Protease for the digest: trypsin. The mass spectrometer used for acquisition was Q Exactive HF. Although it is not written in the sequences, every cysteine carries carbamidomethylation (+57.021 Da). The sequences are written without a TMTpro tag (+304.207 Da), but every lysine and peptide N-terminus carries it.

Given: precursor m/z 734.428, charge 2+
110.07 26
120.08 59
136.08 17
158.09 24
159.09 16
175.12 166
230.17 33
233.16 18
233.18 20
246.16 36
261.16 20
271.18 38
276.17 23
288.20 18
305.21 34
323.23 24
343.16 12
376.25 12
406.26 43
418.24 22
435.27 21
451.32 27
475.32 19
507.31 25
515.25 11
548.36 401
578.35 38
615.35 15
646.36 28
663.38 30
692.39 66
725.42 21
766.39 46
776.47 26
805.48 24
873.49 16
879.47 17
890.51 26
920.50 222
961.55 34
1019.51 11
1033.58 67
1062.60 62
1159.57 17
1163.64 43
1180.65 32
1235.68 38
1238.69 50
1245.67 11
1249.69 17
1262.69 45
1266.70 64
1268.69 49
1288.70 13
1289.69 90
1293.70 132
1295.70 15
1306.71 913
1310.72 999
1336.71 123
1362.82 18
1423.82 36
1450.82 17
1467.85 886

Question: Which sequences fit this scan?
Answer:
* TTANLDLFLR: confident

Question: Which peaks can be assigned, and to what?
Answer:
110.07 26 ?
120.08 59 imm F
136.08 17 ?
158.09 24 y1-NH3
159.09 16 ?
175.12 166 y1
230.17 33 ?
233.16 18 ?
233.18 20 ?
246.16 36 ?
261.16 20 ?
271.18 38 y2-NH3
276.17 23 ?
288.20 18 y2
305.21 34 intact tag
323.23 24 ?
343.16 12 internal NLD
376.25 12 ?
406.26 43 b1
418.24 22 y3-NH3
435.27 21 y3
451.32 27 ?
475.32 19 ?
507.31 25 b2
515.25 11 ?
548.36 401 y4
578.35 38 b3
615.35 15 ?
646.36 28 y5-NH3
663.38 30 y5
692.39 66 b4
725.42 21 prec-H2O(2+)
766.39 46 ?
776.47 26 y6
805.48 24 b5
873.49 16 y7-NH3
879.47 17 ?
890.51 26 y7
920.50 222 b6
961.55 34 y8
1019.51 11 ?
1033.58 67 b7
1062.60 62 y9
1159.57 17 ?
1163.64 43 ?
1180.65 32 b8
1235.68 38 ?
1238.69 50 ?
1245.67 11 ?
1249.69 17 ?
1262.69 45 ?
1266.70 64 ?
1268.69 49 ?
1288.70 13 ?
1289.69 90 ?
1293.70 132 ?
1295.70 15 ?
1306.71 913 ?
1310.72 999 ?
1336.71 123 ?
1362.82 18 ?
1423.82 36 ?
1450.82 17 ?
1467.85 886 prec

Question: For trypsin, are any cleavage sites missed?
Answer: No missed sites.

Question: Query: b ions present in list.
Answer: b1, b2, b3, b4, b5, b6, b7 and b8.